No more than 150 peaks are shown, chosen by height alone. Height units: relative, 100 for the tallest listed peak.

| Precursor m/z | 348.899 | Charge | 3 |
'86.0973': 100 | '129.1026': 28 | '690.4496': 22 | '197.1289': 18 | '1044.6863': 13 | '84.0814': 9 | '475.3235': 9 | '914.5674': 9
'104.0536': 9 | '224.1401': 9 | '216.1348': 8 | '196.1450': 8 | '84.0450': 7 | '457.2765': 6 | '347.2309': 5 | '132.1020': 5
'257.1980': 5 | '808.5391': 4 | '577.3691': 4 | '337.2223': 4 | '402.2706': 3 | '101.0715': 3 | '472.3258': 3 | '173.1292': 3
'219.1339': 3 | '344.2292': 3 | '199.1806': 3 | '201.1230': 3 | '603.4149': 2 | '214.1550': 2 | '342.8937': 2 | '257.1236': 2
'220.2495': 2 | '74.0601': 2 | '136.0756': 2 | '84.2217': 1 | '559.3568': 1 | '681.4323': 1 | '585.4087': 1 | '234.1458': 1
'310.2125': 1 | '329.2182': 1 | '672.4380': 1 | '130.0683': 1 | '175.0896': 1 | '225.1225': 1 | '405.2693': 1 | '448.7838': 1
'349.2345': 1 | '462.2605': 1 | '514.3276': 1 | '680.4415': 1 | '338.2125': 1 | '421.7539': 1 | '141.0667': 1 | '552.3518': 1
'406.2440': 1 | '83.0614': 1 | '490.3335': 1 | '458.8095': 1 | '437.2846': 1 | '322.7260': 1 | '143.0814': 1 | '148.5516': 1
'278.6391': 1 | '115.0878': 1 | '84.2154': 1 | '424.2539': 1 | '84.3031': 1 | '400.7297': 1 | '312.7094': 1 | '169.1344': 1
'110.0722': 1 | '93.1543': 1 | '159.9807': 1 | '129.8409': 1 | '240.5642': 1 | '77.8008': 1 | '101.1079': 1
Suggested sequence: QLISKKKSL (confidence 0.99)
PTMs: none; Backbone bonds with an ion: 8 of 8; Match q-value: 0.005; Source protein: Mediator of RNA polymerase II transcription subunit 17 (MED17, Q9NVC6); Observed mass: 1043.675 Da; Order not shown by the fragments: none
What each peak is: 84.0450 -> imm(Q-NH3) | 84.0814 -> imm(K-NH3) | 86.0973 -> imm(L/I) | 101.0715 -> a1 | 101.1079 -> imm(K) | 132.1020 -> y1 | 201.1230 -> y2-H2O | 214.1550 -> a2 | 216.1348 -> SK internal | 219.1339 -> y2 | 224.1401 -> b2-H2O | 225.1225 -> b2-NH3 | 257.1980 -> KK internal | 329.2182 -> y3-H2O | 337.2223 -> b3-H2O | 342.8937 -> p-H2O³⁺ | 344.2292 -> SKK internal | 347.2309 -> y3 | 402.2706 -> y7²⁺ | 405.2693 -> b7-NH3²⁺ | 424.2539 -> b4-H2O | 448.7838 -> b8-NH3²⁺ | 458.8095 -> y8²⁺ | 472.3258 -> SKKK internal | 475.3235 -> y4 | 552.3518 -> b5-H2O | 585.4087 -> y5-H2O | 603.4149 -> y5 | 672.4380 -> y6-H2O | 680.4415 -> b6-H2O | 681.4323 -> b6-NH3 | 690.4496 -> y6 | 808.5391 -> b7-H2O

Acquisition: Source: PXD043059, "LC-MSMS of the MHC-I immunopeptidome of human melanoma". Sample: Homo sapiens. Conditions of this sample: extract: MHC class I immunoprecipitated peptides. These peptides were analyzed without prior protease digestion. The instrument used was orbitrap.